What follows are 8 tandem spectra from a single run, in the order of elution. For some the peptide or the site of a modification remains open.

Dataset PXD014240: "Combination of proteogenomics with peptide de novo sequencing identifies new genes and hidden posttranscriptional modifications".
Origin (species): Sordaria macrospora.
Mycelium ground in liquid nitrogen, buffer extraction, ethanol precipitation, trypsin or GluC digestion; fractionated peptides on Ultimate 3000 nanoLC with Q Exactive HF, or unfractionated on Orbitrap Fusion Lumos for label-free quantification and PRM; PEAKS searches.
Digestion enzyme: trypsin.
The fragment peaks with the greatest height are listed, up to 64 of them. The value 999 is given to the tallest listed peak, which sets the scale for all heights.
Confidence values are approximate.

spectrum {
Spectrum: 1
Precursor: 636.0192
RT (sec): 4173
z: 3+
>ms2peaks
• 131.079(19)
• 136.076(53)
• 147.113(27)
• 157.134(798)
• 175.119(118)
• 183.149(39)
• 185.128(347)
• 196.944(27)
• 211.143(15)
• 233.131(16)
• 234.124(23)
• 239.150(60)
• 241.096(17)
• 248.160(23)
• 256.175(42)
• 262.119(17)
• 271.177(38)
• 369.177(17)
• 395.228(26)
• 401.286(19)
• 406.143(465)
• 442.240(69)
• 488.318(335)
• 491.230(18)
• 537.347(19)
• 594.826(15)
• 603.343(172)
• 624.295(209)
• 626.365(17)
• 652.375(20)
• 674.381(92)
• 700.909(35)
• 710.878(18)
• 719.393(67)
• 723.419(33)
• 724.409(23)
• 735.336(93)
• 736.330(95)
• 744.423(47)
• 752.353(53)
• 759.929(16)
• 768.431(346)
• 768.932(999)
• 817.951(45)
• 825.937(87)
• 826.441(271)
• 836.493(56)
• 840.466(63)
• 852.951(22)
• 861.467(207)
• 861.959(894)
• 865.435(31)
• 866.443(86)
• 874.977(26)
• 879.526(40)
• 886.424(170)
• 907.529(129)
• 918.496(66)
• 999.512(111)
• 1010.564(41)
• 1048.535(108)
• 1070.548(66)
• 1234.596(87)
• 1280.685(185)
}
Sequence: ALADVRPIAID[Dehydrated]DADSIIR (low) or ALADVRPIAIDD[Dehydrated]ADSIIR (low)
The site of the modification is ambiguous.
Species: Sordaria macrospora
Matched peaks (best match): 157.134 a2, 185.128 b2, 768.431 y14 2+, 488.318 y4, 861.467 y16 2+, 1280.685 y12, 603.343 y5, 886.424 y8, 907.529 b9, 175.119 y1, 999.512 y9, 674.381 y6, 825.937 y15 2+, 442.240 int(ADVR), 1070.548 y10, 836.493 b8, 256.175 int(VR), 183.149 int(PI-CO), 271.177 y2-NH3, 723.419 b7, 395.228 int(IAID[Dehydrated]), 852.951 y16-NH3 2+, 401.286 y3, 626.365 b6, 211.143 int(PI)

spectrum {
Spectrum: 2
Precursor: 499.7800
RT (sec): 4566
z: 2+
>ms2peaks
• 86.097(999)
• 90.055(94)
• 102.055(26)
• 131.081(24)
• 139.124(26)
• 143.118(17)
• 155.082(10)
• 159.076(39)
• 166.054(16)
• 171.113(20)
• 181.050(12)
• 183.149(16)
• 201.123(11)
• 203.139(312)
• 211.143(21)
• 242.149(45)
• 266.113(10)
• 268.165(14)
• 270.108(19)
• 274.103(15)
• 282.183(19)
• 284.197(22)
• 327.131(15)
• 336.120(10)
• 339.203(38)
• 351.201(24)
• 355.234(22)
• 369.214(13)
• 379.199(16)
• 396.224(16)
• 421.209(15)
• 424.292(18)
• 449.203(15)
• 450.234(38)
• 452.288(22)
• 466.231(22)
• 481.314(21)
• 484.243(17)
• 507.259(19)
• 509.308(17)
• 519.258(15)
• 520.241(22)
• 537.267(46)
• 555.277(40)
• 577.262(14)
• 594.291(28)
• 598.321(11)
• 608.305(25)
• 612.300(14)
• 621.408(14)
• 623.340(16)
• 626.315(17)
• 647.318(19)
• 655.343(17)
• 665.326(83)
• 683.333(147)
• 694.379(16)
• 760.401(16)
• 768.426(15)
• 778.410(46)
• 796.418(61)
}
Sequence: ASEGPLAGILA (very high)
PTMs: none | Chemical formula: C44H75N11O15 | Theoretical neutral mass: 997.5444 Da | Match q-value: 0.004 | Species: Sordaria macrospora
Matched peaks: 86.097 imm. L/I, 203.139 y2, 683.333 b8, 90.055 y1, 665.326 b8-H2O, 796.418 b9, 537.267 b6-H2O, 778.410 b9-H2O, 242.149 int(LAG), 555.277 b6, 159.076 b2, 339.203 int(GPLA), 102.055 imm. E, 608.305 b7-H2O, 131.081 a2, 355.234 y4-H2O, 284.197 int(GIL), 452.288 int(PLAGI), 211.143 int(PL), 171.113 int(GI), 270.108 b3-H2O, 282.183 int(PLA), 143.118 int(GI-CO), 626.315 b7, 655.343 a8, 183.149 int(PL-CO), 274.103 int(SEG), 327.131 b4-H2O, 768.426 a9, 268.165 int(GPL), 598.321 a7, 155.082 int(GP)

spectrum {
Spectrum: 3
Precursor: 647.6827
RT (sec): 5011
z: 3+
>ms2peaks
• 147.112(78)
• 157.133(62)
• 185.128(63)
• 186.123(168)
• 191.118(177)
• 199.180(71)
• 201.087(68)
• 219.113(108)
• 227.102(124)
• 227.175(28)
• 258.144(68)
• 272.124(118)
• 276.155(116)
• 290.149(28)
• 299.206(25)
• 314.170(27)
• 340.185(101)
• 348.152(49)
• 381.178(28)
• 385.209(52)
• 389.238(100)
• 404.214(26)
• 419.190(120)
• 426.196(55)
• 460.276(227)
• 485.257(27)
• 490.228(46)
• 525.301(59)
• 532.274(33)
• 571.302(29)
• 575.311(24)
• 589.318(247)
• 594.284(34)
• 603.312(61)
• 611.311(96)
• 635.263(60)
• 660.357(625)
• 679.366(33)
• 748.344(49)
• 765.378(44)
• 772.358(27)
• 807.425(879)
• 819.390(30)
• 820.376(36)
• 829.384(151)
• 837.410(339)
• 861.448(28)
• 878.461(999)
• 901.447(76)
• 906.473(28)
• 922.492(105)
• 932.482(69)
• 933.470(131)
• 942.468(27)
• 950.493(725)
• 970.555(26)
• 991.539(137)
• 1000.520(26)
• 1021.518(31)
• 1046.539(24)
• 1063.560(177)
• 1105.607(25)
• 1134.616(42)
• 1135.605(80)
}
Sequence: GKLD[Dehydrated]NTPELIAFAEALEK (moderate) or GKLDNT[Dehydrated]PELIAFAEALEK (very low)
The site of the modification is ambiguous.
Species: Sordaria macrospora
Matched peaks (best match): 878.461 y8, 807.425 y7, 950.493 b9, 660.357 y6, 837.410 b8, 589.318 y5, 460.276 y4, 191.118 int(AF-CO), 186.123 b2, 991.539 y9, 933.470 b9-NH3, 227.102 int(PE), 419.190 int(AFAE), 272.124 int(AEA), 276.155 y2, 219.113 int(AF), 922.492 a9, 340.185 int(PEL), 389.238 y3, 611.311 b6, 147.112 y1, 199.180 int(LI-CO), 932.482 b9-H2O, 201.087 int(AE), 258.144 y2-H2O, 185.128 int(IA), 157.133 int(IA-CO), 426.196 int(LD[Dehydrated]NT), 385.209 int(AEAL), 348.152 int(FAE), 1134.616 b11, 820.376 b8-NH3, 594.284 b6-NH3, 819.390 b8-H2O, 571.302 y5-H2O, 227.175 int(LI), 290.149 int(AFA), 314.170 int(EAL), 404.214 y7 2+, 299.206 b3, 1046.539 b10-NH3

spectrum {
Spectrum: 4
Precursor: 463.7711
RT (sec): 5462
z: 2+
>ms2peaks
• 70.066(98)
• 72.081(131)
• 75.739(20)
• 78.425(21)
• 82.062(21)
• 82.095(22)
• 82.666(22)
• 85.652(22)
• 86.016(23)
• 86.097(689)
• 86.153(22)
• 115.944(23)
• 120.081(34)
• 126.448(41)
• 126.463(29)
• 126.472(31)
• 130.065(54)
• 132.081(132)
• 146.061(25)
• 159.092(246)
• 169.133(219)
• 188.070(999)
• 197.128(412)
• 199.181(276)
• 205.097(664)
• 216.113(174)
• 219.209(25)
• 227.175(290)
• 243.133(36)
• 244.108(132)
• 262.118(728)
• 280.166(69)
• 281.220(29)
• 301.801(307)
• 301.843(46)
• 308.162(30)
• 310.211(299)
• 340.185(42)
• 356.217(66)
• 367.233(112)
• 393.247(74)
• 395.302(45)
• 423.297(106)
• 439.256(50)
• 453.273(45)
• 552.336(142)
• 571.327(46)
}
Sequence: ILEPVLGW (very high)
PTMs: none | Chemical formula: C46H71N9O11 | Theoretical neutral mass: 925.5273 Da | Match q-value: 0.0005 | Species: Sordaria macrospora
Matched peaks: 262.118 y2, 86.097 imm. L/I, 205.097 y1, 197.128 int(PV), 310.211 int(PVL), 227.175 b2, 199.181 a2, 159.092 imm. W, 169.133 int(PV-CO), 552.336 b5, 244.108 y2-H2O, 72.081 imm. V, 367.233 int(PVLG), 70.066 imm. P, 356.217 b3, 439.256 int(LEPV), 571.327 y5, 453.273 b4, 340.185 int(LEP), 243.133 int(LE)

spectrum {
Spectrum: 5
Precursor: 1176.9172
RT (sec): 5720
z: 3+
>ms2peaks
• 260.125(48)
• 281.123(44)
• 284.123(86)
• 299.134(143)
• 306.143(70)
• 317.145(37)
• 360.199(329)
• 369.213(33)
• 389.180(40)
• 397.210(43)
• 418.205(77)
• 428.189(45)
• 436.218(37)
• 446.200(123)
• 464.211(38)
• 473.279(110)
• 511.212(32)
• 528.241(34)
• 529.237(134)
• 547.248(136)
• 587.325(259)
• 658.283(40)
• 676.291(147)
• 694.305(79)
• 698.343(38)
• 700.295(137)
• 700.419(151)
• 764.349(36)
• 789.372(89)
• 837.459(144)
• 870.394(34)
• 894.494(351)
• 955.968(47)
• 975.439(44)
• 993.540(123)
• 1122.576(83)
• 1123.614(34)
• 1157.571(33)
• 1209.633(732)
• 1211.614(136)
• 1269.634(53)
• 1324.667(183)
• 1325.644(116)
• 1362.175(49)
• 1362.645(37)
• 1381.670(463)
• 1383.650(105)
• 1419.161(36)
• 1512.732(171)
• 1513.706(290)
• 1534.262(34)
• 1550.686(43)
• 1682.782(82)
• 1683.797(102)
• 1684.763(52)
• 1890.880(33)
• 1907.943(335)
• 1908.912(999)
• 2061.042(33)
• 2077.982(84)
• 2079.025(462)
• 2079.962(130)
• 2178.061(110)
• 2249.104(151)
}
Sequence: SATGFTELDASSLAVGLPEGLMGN[Deamidated]SEVGHLNIGAGR (very high)
PTMs: deamidation on N24 | Chemical formula: C150H242N42O54S | Theoretical neutral mass: 3527.7202 Da | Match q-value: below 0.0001
Matched peaks: 1908.912 y19, 1209.633 y12, 1381.670 y14, 2079.025 y21, 894.494 y9, 360.199 y4, 587.325 y6, 1324.667 y13, 1512.732 y15, 700.419 y7, 2249.104 y23, 676.291 b7-H2O, 837.459 y8, 299.134 b4-H2O, 547.248 b6-H2O, 446.200 b5-H2O, 993.540 y10, 473.279 y5, 2178.061 y22, 789.372 b8-H2O, 284.123 int(PEG), 694.305 b7, 306.143 int(TGF), 260.125 b3, 975.439 b10-H2O, 397.210 int(GLPE), 464.211 b5, 317.145 b4, 436.218 a5, 1890.880 y19-H2O, 2061.042 y21-H2O

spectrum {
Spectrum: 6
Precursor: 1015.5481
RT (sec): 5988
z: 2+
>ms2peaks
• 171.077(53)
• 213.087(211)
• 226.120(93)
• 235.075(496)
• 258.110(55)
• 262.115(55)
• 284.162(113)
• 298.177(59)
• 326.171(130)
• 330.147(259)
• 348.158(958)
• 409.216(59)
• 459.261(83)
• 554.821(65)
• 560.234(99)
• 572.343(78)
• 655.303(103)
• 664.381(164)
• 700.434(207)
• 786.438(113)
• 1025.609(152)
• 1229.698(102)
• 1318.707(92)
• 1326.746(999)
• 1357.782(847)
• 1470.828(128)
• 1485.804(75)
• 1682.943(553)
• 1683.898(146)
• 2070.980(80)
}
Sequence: M[Oxidation]SIPDIPTLFLKPATALAD (high)
PTMs: oxidation on M1 | Chemical formula: C93H152N20O28S | Theoretical neutral mass: 2029.0806 Da | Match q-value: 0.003 | Species: Sordaria macrospora
Matched peaks: 348.158 b3, 1357.782 y13, 1682.943 y16, 235.075 b2, 330.147 b3-H2O, 213.087 int(PD), 326.171 int(IPD), 1470.828 y14, 284.162 b3-CH4SO, 786.438 y8, 655.303 b6-H2O, 560.234 b5, 459.261 int(PTLF), 572.343 int(PTLFL), 298.177 int(SIP), 171.077 b2-CH4SO

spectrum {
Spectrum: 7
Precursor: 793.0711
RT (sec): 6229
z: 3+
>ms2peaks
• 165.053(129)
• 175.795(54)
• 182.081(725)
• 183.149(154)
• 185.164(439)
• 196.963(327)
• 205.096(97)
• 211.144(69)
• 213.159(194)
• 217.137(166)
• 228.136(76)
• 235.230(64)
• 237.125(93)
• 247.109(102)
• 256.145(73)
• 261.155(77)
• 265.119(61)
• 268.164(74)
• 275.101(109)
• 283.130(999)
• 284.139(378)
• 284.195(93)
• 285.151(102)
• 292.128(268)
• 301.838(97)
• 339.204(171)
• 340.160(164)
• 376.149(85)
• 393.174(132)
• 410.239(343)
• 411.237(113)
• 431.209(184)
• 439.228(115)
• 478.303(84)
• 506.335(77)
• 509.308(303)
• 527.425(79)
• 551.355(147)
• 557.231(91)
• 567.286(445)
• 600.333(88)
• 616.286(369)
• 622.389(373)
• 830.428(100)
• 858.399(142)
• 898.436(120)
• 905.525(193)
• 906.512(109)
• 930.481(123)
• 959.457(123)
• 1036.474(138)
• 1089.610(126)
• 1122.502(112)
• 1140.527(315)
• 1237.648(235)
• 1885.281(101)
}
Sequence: VLAGPIAPWFGQPGQGVQYQTY (high)
PTMs: none | Chemical formula: C113H161N27O30 | Theoretical neutral mass: 2376.1903 Da | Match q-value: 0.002 | Species: Sordaria macrospora
Matched peaks: 283.130 y2, 182.081 y1, 567.286 int(PGQGVQ), 185.164 a2, 284.139 int(PW), 622.389 b7, 616.286 int(PWFGQ), 1140.527 y10, 292.128 int(QY), 213.159 b2, 905.525 b9, 431.209 int(PWF), 339.204 int(LAGP), 340.160 int(GQPG), 183.149 int(PI-CO), 551.355 b6, 858.399 y7, 393.174 y3-H2O, 439.228 int(PGQGV), 1122.502 y10-H2O, 205.096 int(FG), 284.195 b3, 557.231 y4-NH3, 228.136 int(VQ), 268.164 int(GPI), 256.145 int(PW-CO), 211.144 int(PI), 265.119 y2-H2O

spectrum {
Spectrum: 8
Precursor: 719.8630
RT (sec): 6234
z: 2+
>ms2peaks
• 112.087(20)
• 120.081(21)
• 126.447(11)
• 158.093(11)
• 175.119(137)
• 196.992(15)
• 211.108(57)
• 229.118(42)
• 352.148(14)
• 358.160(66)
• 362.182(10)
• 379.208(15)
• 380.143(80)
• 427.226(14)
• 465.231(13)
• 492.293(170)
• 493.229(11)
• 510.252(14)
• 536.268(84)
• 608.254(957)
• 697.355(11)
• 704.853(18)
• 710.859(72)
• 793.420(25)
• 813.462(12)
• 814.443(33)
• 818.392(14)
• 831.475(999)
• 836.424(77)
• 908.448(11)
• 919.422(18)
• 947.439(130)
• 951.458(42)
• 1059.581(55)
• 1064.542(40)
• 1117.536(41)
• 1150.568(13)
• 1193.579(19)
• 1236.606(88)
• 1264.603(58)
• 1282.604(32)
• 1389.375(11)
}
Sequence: ELDSYKSQLAER (very low)
Matched peaks: 831.475 y7, 608.254 b5, 175.119 y1, 1236.606 a11, 710.859 prec-H2O 2+, 358.160 b3, 1264.603 b11, 951.458 b8, 229.118 int(LD), 1117.536 b10-H2O, 1064.542 b9, 814.443 y7-NH3, 112.087 imm. R-NH3, 813.462 y7-H2O, 158.093 y1-NH3